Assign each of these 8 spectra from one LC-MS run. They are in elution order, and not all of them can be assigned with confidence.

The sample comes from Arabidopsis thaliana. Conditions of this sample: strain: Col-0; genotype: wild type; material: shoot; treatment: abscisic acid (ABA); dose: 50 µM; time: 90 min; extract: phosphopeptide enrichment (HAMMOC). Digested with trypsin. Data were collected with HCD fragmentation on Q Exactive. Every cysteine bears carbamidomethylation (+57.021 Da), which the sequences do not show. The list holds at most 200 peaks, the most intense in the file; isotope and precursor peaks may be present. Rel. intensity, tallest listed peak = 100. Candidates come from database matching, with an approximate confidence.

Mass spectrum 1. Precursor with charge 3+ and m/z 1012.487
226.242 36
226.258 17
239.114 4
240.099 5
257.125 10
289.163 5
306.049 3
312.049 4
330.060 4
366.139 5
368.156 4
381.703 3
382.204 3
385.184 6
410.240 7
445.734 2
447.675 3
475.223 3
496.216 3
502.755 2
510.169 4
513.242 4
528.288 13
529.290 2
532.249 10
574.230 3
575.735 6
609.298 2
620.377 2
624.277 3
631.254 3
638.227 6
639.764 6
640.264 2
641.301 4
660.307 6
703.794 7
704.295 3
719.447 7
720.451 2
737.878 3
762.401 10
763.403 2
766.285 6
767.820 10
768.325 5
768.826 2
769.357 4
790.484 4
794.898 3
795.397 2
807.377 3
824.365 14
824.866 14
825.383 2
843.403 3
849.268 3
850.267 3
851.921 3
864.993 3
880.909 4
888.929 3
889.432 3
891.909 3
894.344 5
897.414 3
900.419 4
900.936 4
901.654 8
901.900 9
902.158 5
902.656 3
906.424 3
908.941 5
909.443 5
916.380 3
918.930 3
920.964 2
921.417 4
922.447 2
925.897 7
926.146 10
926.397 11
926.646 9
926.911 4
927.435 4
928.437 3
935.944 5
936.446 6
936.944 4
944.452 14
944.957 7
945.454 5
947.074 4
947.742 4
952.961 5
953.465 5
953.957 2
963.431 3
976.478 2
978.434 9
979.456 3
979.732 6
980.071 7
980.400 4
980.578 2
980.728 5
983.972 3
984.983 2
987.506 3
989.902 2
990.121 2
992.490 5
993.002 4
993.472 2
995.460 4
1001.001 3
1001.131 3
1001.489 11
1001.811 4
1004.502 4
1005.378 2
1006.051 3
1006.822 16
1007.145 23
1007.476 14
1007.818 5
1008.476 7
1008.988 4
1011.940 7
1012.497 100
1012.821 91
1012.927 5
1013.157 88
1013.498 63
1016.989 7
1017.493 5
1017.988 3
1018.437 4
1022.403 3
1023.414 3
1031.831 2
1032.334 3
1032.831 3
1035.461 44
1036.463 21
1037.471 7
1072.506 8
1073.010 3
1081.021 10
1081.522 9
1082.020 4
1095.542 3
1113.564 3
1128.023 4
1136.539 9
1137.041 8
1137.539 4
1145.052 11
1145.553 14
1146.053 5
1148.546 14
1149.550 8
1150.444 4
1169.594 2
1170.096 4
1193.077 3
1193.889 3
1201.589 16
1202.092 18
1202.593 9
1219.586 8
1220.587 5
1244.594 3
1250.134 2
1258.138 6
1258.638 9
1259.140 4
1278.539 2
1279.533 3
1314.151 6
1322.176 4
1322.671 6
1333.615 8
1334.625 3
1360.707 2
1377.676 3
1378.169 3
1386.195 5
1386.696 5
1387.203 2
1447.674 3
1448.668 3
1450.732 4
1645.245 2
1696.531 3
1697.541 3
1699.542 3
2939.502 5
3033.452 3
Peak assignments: none made
Possible peptides: unknown
Neutral mass: 3034.439 Da

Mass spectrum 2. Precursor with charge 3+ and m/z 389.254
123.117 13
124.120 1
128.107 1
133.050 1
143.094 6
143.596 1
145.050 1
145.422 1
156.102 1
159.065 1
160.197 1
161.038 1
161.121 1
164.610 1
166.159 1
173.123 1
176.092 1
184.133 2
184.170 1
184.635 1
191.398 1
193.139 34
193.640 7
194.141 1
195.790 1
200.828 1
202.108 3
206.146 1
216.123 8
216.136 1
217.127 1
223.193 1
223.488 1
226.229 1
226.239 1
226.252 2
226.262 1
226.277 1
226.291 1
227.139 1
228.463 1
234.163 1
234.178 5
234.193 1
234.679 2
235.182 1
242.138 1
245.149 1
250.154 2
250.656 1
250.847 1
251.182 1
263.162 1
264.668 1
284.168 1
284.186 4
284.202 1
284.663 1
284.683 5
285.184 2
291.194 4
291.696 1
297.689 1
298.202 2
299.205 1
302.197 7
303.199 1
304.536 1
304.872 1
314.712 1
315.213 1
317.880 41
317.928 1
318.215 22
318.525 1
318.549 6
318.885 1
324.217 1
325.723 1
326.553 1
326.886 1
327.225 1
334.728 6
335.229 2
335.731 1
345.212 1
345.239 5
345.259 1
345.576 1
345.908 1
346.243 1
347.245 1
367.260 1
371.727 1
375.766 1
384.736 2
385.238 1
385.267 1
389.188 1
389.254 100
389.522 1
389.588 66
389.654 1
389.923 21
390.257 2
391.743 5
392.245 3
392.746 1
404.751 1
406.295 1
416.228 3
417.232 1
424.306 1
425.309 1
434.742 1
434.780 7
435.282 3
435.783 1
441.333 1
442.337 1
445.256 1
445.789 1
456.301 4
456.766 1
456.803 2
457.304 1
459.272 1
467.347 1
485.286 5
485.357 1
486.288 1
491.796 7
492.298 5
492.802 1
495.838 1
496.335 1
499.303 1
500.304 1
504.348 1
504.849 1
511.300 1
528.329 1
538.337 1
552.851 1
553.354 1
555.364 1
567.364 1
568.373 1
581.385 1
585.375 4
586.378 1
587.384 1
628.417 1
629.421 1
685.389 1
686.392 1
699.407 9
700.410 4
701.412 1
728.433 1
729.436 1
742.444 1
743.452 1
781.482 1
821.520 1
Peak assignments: none made
Possible peptides: unknown
Neutral mass: 1164.740 Da

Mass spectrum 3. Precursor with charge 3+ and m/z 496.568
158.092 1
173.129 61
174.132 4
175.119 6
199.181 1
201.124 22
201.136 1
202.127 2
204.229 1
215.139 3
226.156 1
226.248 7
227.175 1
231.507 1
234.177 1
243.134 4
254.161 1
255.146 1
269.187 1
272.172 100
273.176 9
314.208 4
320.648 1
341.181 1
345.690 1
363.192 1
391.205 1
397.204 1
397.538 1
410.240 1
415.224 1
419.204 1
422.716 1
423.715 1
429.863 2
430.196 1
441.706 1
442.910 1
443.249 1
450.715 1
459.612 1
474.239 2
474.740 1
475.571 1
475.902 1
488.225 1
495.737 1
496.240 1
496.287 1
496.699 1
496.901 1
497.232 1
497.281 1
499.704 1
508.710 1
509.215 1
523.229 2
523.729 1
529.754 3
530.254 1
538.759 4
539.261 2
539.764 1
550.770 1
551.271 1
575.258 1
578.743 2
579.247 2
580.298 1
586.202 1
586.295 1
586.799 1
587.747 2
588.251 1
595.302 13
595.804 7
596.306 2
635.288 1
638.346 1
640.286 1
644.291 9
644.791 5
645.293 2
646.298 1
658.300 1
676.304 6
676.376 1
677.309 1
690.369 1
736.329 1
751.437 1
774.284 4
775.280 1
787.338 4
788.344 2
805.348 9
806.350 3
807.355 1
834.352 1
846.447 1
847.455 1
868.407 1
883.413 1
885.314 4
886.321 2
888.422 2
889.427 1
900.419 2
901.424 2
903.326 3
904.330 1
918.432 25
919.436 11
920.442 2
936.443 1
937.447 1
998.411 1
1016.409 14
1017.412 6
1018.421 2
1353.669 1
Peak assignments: y1-NH3 at 158.092; a2 at 173.129; a2 isotope at 174.132; y1 at 175.119; int. LL-CO at 199.181; b2 at 201.124; b2 isotope at 202.127; int. LE-CO at 215.139; int. LL at 227.175; int. LE at 243.134; y2-H2O at 254.161; y2-NH3 at 255.146; y2 at 272.172; y2 isotope at 273.176; b3 at 314.208; y5++ at 345.690; int. FRD at 419.204; y7-H2O++ at 423.715; y10+++ at 429.863; y10+++ isotope at 430.196; b4 at 443.249; y8-H3PO4++ at 474.239; y8-H3PO4++ isotope at 474.740; y8++ at 523.229; y8++ isotope at 523.729; y9-H3PO4++ at 538.759; y9-H3PO4++ isotope at 539.261; y9-H3PO4++ 2nd isotope at 539.764; y9-H2O++ at 578.743; y9-H2O++ isotope at 579.247; y9++ at 587.747; y9++ isotope at 588.251; y10-H3PO4++ at 595.302; y10-H3PO4++ isotope at 595.804; y10-H3PO4++ 2nd isotope at 596.306; y10-H2O++ at 635.288; y10++ at 644.291; y10++ isotope at 644.791; y10++ 2nd isotope at 645.293; y5 at 690.369
Possible peptides: {"SLLET(+79.97)SSFRDPR": "40%", "SLLETS(+79.97)SFRDPR": "30%", "SLLETSS(+79.97)FRDPR": "20%"}
The site of the modification is ambiguous.
Neutral mass: 1486.682 Da

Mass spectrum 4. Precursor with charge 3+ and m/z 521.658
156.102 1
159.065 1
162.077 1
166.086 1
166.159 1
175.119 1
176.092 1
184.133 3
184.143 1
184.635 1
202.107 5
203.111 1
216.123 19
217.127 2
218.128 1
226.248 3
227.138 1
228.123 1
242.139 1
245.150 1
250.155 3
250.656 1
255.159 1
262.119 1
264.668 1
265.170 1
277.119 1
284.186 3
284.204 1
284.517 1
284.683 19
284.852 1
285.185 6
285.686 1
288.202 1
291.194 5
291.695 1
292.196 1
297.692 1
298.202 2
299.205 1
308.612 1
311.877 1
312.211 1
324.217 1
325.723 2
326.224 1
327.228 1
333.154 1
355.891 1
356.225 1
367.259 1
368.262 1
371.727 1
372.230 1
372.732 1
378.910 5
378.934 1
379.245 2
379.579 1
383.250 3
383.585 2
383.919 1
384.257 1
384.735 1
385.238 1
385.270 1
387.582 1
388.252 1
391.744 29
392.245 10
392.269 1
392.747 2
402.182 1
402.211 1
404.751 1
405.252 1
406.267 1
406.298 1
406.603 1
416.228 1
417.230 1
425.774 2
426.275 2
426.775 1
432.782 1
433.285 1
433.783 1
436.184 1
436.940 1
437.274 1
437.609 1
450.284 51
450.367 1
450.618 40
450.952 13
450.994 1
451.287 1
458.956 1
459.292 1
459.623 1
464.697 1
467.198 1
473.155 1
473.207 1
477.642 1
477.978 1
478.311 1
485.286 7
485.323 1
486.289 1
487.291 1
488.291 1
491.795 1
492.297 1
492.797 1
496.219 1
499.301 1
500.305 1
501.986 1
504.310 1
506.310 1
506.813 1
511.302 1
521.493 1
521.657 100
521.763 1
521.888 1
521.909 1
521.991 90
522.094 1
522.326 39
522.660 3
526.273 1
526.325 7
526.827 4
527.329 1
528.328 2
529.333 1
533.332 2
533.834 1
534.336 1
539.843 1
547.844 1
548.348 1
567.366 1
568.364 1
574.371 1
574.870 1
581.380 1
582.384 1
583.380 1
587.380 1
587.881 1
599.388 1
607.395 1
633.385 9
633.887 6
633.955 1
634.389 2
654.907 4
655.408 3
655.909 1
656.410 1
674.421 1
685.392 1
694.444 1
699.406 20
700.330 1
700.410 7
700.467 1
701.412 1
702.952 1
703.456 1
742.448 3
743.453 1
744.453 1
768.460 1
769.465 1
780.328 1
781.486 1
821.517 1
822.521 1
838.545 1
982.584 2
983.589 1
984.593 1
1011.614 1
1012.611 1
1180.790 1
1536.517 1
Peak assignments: none made
Possible peptides: unassigned
Neutral mass: 1561.952 Da

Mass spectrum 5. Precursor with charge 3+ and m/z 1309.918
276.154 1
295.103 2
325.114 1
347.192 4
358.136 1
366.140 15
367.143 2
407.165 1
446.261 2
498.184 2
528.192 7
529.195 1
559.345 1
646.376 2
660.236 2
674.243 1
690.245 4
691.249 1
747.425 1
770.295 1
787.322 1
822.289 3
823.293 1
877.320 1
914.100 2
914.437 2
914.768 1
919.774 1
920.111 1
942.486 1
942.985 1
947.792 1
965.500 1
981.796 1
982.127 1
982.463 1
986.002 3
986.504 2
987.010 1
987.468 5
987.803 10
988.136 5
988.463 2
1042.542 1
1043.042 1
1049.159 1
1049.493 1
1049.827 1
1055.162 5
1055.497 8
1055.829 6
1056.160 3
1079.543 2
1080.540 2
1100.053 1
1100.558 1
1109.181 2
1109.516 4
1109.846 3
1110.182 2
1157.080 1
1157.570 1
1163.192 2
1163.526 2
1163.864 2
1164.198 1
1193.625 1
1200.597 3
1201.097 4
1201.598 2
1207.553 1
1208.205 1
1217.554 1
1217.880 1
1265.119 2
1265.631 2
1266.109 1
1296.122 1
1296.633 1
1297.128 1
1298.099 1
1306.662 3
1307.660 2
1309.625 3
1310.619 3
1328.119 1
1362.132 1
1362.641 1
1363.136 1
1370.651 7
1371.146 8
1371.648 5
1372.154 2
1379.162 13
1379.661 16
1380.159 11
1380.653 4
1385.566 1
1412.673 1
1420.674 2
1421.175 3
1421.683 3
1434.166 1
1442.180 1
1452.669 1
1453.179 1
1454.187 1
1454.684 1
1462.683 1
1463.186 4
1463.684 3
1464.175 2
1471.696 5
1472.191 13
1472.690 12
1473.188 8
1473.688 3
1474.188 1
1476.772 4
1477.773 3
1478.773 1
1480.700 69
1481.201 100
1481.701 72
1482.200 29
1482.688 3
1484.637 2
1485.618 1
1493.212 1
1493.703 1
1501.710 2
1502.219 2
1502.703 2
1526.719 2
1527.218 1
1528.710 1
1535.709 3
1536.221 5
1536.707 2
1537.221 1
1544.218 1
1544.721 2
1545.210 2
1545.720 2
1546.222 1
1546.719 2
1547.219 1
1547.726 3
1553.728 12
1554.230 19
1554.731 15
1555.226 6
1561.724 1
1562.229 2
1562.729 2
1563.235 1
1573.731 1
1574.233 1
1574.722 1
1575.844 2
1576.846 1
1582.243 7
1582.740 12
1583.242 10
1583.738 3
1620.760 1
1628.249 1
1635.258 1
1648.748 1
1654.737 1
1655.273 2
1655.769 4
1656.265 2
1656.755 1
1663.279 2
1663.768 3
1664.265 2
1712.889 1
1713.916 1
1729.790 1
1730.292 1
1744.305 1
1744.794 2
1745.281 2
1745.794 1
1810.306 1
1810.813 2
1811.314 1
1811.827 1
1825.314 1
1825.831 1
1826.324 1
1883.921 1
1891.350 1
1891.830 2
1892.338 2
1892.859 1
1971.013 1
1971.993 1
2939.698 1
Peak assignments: none made
Possible peptides: unidentified
Neutral mass: 3926.732 Da

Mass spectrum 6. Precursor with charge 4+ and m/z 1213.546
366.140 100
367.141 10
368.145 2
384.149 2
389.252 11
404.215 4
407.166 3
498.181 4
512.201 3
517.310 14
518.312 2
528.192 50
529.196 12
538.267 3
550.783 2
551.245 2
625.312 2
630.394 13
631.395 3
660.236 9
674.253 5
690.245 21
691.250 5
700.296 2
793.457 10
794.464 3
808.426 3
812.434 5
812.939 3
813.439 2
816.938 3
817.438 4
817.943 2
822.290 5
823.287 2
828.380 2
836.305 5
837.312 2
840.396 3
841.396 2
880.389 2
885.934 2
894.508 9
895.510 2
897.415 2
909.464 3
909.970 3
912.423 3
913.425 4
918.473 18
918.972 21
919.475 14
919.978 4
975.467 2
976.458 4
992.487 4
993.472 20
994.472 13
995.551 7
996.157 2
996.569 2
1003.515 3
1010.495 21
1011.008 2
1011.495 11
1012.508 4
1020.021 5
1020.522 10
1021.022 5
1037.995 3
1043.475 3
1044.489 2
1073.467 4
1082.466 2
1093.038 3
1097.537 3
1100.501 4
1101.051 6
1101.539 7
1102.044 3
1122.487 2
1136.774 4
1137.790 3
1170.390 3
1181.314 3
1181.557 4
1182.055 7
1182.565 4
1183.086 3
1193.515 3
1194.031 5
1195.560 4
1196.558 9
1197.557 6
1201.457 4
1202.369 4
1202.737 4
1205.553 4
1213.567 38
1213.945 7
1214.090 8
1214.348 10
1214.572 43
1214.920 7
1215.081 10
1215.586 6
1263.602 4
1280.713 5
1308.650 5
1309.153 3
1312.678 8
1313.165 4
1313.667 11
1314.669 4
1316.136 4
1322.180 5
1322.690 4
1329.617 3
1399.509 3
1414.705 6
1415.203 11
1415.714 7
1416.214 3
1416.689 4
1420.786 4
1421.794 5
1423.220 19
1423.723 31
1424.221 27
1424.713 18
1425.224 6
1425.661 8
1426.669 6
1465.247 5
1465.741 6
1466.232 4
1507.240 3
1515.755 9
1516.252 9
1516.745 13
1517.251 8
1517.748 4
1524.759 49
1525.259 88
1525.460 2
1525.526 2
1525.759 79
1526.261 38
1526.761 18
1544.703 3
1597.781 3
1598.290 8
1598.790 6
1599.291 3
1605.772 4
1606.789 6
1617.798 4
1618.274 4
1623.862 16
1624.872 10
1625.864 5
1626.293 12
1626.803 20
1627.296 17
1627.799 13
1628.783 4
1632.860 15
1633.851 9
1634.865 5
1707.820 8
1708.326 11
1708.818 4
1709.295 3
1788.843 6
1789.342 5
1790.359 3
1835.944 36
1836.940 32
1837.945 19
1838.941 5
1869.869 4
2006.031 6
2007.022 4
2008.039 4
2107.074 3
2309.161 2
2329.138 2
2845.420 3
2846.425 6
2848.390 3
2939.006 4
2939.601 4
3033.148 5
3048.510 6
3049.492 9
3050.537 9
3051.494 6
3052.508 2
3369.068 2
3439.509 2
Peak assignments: none made
Possible peptides: no reliable match
Neutral mass: 4850.155 Da

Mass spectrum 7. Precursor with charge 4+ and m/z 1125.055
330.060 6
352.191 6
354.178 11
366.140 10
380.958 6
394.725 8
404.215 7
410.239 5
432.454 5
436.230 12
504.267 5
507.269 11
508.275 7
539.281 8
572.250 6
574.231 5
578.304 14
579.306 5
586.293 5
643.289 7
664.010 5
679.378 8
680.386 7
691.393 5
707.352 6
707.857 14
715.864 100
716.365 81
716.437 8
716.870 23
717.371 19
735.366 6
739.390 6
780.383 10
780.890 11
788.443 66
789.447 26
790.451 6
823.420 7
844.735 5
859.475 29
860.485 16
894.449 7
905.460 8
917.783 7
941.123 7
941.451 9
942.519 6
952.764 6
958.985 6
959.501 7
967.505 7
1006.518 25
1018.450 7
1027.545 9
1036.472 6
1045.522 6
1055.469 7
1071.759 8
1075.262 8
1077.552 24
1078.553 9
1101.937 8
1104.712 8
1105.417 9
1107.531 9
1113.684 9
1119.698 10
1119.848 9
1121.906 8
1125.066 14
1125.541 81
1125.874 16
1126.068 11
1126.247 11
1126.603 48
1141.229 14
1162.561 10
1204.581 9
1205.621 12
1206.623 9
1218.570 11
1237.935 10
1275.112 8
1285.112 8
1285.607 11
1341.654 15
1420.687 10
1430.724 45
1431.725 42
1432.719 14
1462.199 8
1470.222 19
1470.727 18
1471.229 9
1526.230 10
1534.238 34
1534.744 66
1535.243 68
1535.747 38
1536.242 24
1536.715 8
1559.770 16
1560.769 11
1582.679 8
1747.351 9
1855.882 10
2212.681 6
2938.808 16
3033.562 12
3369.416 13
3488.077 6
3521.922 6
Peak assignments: none made
Possible peptides: no reliable match
Neutral mass: 4496.191 Da

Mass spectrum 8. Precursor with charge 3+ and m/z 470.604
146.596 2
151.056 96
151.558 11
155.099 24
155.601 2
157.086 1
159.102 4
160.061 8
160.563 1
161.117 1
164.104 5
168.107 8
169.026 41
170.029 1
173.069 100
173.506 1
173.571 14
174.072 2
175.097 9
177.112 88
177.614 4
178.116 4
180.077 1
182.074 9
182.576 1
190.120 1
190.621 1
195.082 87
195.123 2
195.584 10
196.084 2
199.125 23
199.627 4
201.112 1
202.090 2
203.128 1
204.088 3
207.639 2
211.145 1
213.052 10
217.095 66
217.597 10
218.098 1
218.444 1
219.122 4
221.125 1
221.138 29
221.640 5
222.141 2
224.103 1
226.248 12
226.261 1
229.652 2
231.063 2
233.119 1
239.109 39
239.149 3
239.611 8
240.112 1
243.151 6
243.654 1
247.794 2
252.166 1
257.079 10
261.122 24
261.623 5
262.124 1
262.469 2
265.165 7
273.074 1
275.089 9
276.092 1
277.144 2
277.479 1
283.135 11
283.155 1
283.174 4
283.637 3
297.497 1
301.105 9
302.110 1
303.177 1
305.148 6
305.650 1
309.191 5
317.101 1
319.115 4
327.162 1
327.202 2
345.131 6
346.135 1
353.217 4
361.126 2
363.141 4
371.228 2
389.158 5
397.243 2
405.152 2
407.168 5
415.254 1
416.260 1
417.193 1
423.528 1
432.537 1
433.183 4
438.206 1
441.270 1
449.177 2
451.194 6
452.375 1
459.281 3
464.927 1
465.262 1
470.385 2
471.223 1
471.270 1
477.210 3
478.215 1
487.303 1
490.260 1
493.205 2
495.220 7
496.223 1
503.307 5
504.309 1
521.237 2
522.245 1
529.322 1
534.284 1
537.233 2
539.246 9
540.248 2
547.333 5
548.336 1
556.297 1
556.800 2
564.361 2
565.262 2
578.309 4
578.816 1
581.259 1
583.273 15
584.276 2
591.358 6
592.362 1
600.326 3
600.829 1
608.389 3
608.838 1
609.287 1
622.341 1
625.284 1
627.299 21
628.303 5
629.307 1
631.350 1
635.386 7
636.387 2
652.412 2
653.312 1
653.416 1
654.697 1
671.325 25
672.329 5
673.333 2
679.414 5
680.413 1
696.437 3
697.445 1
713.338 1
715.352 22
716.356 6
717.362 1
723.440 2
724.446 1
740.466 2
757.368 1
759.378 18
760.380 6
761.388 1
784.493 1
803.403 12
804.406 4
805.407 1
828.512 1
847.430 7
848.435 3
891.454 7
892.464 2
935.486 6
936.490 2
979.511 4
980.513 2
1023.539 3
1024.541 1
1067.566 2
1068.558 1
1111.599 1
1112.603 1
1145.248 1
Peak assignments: none made
Possible peptides: unassigned
Neutral mass: 1408.790 Da